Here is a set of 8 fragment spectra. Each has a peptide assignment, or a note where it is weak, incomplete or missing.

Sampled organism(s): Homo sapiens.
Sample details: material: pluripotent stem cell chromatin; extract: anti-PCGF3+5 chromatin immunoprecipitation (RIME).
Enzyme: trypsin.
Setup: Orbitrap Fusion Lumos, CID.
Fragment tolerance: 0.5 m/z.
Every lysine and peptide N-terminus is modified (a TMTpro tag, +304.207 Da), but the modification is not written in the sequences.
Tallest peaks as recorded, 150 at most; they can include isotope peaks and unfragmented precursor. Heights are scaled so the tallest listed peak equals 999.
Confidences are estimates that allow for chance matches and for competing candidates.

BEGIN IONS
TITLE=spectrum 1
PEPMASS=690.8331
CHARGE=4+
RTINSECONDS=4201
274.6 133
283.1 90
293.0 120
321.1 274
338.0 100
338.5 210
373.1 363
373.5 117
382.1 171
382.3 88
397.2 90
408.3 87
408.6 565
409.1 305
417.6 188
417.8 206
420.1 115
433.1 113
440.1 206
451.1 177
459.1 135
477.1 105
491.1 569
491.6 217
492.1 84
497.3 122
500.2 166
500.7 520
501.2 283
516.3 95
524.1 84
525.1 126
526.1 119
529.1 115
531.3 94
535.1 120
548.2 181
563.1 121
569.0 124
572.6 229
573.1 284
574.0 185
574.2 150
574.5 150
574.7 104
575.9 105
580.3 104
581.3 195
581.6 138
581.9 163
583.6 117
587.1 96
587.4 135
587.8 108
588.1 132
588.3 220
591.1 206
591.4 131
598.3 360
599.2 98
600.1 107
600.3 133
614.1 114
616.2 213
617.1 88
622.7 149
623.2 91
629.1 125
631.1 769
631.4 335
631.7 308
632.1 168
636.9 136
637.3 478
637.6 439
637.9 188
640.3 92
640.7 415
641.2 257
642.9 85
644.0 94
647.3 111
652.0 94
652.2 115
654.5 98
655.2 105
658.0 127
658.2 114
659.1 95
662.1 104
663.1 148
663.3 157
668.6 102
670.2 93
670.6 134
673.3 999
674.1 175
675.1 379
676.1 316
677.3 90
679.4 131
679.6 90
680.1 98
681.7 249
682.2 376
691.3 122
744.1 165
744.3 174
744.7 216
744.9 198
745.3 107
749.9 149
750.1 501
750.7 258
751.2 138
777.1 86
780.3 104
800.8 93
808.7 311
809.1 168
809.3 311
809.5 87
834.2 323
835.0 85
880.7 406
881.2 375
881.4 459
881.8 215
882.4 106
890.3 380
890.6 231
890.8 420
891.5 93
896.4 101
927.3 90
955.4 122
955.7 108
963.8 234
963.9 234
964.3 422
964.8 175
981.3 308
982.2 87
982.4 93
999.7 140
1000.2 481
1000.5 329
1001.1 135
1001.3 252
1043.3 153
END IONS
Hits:
#1 DQQSAFYEILNM(ox)PN(deam)LNEEQR | possible
#2 DQQSAFYEILNM(ox)PNLN(deam)EEQR | unlikely
#3 DQQSAFYEILNM(ox)PNLNEEQ(deam)R | unlikely
#4 DQQSAFYEILN(deam)M(ox)PNLNEEQR | unlikely
The fragments leave the site open.
Protein's organism: Staphylococcus aureus
Matched peaks (best match):
420.1,b1
548.2,b2
631.1,y10 2+
675.1,y5
744.3,y12 2+
750.1,b10 2+
808.7,y13 2+
834.2,b5
880.7,b12 2+
890.8,y14 2+
963.9,y15 2+
981.3,b6
982.2,b6 iso1
1000.2,y8
1043.3,b15 2+ or y17 2+

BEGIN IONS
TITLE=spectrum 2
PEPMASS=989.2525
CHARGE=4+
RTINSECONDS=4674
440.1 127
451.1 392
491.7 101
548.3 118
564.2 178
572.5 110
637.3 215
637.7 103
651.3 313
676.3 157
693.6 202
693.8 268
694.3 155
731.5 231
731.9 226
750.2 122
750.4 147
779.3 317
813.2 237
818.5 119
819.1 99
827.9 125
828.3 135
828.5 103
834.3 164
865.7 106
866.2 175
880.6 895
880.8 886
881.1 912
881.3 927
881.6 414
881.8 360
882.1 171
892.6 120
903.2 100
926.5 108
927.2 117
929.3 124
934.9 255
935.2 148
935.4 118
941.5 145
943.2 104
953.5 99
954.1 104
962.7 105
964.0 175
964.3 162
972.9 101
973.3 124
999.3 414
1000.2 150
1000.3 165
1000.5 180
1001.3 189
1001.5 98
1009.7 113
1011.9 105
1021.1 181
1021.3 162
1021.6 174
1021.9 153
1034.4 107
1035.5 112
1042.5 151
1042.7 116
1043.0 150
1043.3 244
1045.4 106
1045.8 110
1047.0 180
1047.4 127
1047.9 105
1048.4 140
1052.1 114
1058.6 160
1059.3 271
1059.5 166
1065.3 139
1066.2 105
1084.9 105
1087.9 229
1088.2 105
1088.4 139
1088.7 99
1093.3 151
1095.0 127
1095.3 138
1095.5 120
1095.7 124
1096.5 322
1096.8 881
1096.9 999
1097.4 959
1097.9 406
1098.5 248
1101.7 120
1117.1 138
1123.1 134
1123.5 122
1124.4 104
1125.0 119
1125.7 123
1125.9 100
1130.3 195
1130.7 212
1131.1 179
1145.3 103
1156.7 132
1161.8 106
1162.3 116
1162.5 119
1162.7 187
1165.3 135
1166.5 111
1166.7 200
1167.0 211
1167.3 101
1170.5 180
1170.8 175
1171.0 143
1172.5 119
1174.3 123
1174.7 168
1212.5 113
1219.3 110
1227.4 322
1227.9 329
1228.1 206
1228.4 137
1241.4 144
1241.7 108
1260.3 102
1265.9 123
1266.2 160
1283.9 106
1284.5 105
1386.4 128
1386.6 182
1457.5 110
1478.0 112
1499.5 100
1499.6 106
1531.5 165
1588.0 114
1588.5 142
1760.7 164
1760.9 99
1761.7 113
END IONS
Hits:
#1 DQQSAFYEILNM(ox)PNLNEEQRN(deam)GFIQSLK with an M+2 precursor | likely
Matched peaks:
451.1,y1
564.2,y2
651.3,y3
676.3,b3
779.3,y4
834.3,b5
880.8,b12 2+
892.6,y5
1043.0,b15 2+
1096.9,y16 2+
1227.4,y18 2+
1386.6,b9
1499.6,b10
1760.7,b12

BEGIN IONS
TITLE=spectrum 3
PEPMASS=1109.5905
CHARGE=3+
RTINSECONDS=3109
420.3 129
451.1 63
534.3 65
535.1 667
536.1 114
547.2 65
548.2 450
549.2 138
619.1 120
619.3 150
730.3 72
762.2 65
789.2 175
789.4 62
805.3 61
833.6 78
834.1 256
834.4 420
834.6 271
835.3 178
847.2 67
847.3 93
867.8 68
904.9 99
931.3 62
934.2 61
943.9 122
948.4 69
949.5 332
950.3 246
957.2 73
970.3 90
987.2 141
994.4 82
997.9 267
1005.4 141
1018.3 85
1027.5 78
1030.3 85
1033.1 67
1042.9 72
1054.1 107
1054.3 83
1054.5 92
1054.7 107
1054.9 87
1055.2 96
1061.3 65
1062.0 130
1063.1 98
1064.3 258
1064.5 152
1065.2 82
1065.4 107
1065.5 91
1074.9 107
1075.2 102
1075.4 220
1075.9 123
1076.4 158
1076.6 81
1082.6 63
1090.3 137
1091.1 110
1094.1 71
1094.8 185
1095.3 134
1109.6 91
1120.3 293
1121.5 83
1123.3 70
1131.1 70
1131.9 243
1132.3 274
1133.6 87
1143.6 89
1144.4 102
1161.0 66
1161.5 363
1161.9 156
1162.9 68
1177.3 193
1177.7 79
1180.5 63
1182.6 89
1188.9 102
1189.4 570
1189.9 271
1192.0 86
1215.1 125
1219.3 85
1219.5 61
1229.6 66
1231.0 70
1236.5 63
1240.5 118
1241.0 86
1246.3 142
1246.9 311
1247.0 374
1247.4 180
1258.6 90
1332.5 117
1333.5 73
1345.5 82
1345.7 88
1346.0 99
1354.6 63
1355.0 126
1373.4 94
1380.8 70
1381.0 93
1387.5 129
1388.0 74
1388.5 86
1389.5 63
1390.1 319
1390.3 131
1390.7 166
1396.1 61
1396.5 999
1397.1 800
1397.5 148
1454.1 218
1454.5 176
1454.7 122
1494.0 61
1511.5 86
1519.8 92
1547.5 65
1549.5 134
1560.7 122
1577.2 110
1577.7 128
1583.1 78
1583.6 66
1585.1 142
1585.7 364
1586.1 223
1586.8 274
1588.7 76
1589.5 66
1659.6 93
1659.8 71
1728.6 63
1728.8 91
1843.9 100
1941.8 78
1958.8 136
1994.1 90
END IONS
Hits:
#1 DDPSQSAN(deam)VLGEAQKLN(deam)DSQAPK | probable
#2 DDPSQSAN(deam)VLGEAQKLNDSQ(deam)APK | unlikely
The fragments leave the site open.
Modified residues: deamidation on N8 and deamidation on N17; Calculated monoisotopic mass: 3325.7459 Da; Precursor mass error: +1.1 ppm; Protein's organism: Staphylococcus aureus; Order not fixed by the main ion series: P3-Q5, G11-E12, A13-Q14, S19-Q20
Matched peaks (best match):
420.3,b1
451.1,y1
535.1,b2
536.1,b2 iso1
548.2,y2
549.2,y2 iso1
619.3,y3
805.3,y9 2+
834.4,y5
847.3,b5
904.9,y11 2+
934.2,b6
949.5,y6
950.3,y6 iso1
997.9,y13 2+
1005.4,b7
1054.7,y14 2+
1064.3,y7
1075.4,b15 2+
1120.3,b8
1121.5,b8 iso1
1132.3,b16 2+
1161.5,y16 2+
1177.3,y8
1180.5,b17-H2O 2+
1189.4,b17 2+
1219.3,b9
1240.5,y18 2+
1247.0,b18 2+
1332.5,b10
1333.5,b10 iso1
1355.0,b20 2+
1390.1,b21 2+
1396.5,y21 2+
1454.1,y22 2+

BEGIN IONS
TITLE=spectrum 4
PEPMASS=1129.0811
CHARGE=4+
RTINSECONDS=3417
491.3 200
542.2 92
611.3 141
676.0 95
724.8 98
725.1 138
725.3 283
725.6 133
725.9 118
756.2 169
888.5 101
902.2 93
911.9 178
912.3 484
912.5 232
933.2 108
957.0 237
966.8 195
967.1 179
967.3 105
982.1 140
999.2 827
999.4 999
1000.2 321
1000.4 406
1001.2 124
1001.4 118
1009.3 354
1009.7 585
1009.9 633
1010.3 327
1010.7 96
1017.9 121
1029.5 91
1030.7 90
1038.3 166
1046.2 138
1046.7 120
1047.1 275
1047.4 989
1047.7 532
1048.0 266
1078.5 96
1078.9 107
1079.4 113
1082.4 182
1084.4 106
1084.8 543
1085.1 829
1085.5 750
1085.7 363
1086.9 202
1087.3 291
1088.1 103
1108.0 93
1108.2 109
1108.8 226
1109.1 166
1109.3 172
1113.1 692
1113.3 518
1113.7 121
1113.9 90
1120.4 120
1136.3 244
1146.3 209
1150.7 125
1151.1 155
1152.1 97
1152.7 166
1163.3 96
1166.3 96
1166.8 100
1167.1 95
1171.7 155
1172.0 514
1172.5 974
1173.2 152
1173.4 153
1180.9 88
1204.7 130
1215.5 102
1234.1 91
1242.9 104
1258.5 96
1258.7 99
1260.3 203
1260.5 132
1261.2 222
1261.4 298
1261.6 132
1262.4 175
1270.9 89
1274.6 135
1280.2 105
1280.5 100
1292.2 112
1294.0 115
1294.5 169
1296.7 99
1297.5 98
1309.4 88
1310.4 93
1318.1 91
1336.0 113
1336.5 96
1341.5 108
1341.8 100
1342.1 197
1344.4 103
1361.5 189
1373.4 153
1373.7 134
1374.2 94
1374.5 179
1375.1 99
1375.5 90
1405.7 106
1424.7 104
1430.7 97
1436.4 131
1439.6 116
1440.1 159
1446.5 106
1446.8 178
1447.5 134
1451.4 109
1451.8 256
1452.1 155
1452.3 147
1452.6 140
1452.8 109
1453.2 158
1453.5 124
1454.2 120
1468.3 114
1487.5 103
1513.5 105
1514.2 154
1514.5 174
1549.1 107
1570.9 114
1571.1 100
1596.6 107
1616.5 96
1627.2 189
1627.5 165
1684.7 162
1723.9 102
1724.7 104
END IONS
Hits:
#1 ADAQQNKFNKDQQSAFYEILNM(ox)PNLNEEQR with an M+1 precursor | possible
#2 ADAQQNKFNKDQQ(deam)SAFYEILNM(ox)PNLNEEQR | unlikely
#3 ADAQQN(deam)KFNKDQQSAFYEILNM(ox)PNLNEEQR | unlikely
Matched peaks (best match):
491.3,b2
912.3,b16 3+
999.2,y16 2+
999.4,y8
1009.9,b18 3+
1047.4,b19 3+
1085.1,b20 3+
1087.3,b11 2+
1172.0,b22 3+
1260.5,y10
1373.7,y11

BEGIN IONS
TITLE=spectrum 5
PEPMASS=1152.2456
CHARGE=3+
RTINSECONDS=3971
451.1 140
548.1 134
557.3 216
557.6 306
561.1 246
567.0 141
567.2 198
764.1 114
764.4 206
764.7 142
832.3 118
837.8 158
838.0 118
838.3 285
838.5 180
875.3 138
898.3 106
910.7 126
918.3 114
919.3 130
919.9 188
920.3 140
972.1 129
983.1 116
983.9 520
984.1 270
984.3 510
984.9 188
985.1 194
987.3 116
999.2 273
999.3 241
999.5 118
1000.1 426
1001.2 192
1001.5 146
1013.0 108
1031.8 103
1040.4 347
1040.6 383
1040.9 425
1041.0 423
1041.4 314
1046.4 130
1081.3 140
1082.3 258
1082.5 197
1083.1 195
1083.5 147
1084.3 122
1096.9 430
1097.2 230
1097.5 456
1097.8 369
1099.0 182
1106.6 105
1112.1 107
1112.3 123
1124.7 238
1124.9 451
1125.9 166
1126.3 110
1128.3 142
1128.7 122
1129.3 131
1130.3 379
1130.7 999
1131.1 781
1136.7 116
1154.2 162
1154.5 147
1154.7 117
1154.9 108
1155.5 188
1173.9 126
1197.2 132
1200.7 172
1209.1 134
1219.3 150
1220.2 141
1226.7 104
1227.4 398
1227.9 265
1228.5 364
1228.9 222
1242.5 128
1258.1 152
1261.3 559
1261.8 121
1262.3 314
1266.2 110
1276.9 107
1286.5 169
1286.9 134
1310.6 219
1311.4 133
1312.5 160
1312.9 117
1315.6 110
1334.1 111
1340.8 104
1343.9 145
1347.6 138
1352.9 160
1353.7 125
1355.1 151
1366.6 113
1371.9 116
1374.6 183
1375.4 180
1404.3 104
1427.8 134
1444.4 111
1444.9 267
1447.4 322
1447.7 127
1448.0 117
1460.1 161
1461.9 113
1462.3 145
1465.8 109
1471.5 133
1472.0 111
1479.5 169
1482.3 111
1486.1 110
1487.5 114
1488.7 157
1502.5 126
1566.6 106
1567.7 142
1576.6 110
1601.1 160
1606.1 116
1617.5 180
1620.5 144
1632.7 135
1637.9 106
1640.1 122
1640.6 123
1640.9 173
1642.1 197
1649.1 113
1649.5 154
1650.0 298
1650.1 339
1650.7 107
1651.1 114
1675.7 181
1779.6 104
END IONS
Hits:
#1 FN(deam)KDQQSAFYEILNM(ox)PNLN(deam)EEQR | unlikely
#2 FNKDQQSAFYEILNM(ox)PNLN(deam)EEQR with an M+1 precursor | unlikely
#3 FNKDQ(deam)QSAFYEILNM(ox)PNLN(deam)EEQR | unlikely
#4 FNKDQQ(deam)SAFYEILNM(ox)PNLN(deam)EEQR | unlikely
Matched peaks (best match):
557.6,b4 2+
561.1,y4
567.2,b2
919.9,b10 2+
984.3,b11 2+
999.2,y16 2+ or b3
1000.1,y8
1001.2,y8 iso1
1040.9,b12 2+
1097.5,b13 2+
1154.5,b14 2+
1227.9,b15 2+
1242.5,b5
1261.3,y10
1444.4,y21 2+
1447.4,b19 2+
1487.5,y12
1576.6,b21 2+
1640.6,b22 2+
1675.7,b9
1779.6,y14

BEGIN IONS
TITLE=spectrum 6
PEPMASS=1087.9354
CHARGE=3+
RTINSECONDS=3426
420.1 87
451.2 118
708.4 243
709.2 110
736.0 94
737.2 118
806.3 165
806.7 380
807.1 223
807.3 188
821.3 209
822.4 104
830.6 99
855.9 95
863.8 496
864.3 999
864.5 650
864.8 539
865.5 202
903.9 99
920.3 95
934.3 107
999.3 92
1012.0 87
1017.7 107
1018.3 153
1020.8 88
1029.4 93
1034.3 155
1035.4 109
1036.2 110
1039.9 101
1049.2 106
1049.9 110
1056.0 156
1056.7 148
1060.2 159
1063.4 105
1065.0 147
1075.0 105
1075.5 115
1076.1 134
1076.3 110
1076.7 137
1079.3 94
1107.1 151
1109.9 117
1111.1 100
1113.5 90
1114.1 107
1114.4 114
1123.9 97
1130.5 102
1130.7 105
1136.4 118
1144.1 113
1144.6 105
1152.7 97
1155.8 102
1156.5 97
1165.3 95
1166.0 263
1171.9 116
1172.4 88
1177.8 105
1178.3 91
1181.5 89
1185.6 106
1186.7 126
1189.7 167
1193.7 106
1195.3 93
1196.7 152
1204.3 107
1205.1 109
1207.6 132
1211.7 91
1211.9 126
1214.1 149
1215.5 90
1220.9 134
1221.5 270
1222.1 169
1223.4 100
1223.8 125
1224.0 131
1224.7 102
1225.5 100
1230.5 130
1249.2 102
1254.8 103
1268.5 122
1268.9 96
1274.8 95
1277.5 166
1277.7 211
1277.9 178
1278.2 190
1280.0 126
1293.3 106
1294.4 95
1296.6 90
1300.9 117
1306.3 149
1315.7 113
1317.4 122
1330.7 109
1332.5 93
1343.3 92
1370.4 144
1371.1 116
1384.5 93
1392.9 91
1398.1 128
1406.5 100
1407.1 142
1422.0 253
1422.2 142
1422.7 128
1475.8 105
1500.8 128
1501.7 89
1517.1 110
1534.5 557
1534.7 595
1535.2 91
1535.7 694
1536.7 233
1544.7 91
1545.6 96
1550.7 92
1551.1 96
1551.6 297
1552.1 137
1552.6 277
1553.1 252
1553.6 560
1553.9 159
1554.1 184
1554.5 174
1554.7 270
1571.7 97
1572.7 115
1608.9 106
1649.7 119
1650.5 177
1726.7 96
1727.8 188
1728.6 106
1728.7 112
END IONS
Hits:
#1 NGFIQSLKDDPSQSTN(deam)VLGEAK | likely
#2 N(deam)GFIQSLKDDPSQSTNVLGEAK | unlikely
#3 NGFIQSLKDDPSQSTNVLGEAK with an M+1 precursor | unlikely
Protein's organism: Staphylococcus aureus
Matched peaks (best match):
451.2,y1
708.4,y4
806.7,b9 2+
821.3,y5
822.4,y5 iso1
863.8,b10 2+
864.5,b5
1114.1,b15 2+
1223.8,y9
1277.7,b18 2+
1306.3,b19 2+
1422.2,y21 2+
1535.7,y12
1536.7,y12 iso1

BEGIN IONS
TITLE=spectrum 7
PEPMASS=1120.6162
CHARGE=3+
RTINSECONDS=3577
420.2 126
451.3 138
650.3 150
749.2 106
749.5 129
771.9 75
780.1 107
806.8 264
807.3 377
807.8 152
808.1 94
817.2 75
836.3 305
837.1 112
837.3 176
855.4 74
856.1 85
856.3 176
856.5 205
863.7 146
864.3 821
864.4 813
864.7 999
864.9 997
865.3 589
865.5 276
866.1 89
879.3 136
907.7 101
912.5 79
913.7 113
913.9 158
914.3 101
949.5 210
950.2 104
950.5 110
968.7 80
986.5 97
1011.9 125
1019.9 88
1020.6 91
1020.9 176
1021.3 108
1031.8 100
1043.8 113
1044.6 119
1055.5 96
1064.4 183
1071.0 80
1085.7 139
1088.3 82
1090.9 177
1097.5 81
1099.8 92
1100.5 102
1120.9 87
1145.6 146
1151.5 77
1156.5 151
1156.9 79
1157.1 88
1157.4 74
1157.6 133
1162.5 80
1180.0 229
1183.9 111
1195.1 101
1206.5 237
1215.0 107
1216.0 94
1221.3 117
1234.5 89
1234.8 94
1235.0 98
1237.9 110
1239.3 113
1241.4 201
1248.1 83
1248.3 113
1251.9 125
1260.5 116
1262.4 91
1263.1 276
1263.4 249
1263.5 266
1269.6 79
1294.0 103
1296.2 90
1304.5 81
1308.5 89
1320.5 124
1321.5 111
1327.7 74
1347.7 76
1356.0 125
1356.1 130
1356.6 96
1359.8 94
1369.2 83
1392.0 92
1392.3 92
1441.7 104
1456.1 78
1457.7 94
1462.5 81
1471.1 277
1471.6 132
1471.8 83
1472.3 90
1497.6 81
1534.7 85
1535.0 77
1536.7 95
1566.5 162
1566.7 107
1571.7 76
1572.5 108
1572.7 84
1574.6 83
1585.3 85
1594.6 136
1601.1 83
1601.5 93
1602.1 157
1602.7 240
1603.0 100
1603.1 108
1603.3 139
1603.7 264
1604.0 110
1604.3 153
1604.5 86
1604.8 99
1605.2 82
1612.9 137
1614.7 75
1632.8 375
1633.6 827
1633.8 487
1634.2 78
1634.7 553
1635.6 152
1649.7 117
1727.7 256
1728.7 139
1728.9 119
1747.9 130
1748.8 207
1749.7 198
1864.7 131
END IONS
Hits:
#1 N(deam)GFIQSLKDDPSQSANVLGEAQK | probable
#2 NGFIQ(deam)SLKDDPSQSANVLGEAQK | unlikely
The fragments leave the site open.
Modified residues: deamidation on N1; Calculated monoisotopic mass: 3358.8190 Da; Precursor mass error: +2.3 ppm; Protein's organism: Staphylococcus aureus; Order not fixed by the main ion series: G2-Q5, S6-K8, P11-Q13, S14-A15, G19-E20, A21-Q22
Matched peaks (best match):
420.2,b1
451.3,y1
650.3,y3
749.5,b8 2+
807.3,b9 2+
817.2,y13 2+
836.3,y5
837.1,y5 iso1
864.7,b10 2+
949.5,y6
1020.6,b13 2+
1099.8,b15 2+
1156.5,b16 2+
1162.5,y8
1248.3,y18 2+
1320.5,y10
1321.5,y10 iso1
1612.9,b9
1614.7,y13-H2O
1632.8,y13
1727.7,b10
1728.7,b10 iso1
1747.9,y14

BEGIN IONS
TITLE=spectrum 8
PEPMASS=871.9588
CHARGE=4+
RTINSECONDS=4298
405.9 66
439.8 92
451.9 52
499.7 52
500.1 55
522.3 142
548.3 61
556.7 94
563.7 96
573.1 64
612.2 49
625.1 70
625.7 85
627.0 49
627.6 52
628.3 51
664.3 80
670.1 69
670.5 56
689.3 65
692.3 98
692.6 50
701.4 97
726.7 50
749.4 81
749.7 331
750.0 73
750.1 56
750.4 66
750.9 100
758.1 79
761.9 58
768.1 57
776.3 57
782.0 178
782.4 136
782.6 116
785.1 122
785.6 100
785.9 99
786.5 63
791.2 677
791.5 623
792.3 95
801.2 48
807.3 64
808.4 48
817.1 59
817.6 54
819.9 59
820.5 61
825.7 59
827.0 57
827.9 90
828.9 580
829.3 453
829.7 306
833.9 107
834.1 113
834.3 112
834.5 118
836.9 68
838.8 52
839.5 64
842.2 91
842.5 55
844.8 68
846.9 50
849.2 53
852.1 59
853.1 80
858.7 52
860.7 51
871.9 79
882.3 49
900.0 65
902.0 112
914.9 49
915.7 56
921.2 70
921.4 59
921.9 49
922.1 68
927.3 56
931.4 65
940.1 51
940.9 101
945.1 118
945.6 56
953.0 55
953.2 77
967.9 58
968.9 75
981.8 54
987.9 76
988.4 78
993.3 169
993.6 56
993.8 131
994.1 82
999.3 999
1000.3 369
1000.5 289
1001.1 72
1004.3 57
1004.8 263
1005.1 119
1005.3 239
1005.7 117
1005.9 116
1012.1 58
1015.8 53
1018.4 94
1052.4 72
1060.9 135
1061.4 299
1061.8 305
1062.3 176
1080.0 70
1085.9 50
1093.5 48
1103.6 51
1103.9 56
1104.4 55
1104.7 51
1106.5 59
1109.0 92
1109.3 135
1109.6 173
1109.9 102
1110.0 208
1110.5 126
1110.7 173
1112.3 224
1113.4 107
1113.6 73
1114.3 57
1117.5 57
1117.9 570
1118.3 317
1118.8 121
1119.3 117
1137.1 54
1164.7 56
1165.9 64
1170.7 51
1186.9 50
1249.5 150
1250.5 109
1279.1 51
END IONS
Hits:
#1 FNKEQQN(deam)AFYEILHLPNLNEEQR with an M+1 precursor | likely
Matched peaks:
692.3,b6 2+
749.7,b7 2+
791.5,b14 3+
829.7,y20 3+
993.3,y16 2+
999.3,y8
1000.3,y8 iso1
1004.8,b11 2+
1061.8,b12 2+
1112.3,y9
1113.4,y9 iso1
1117.9,b13 2+
1249.5,y10
1250.5,y10 iso1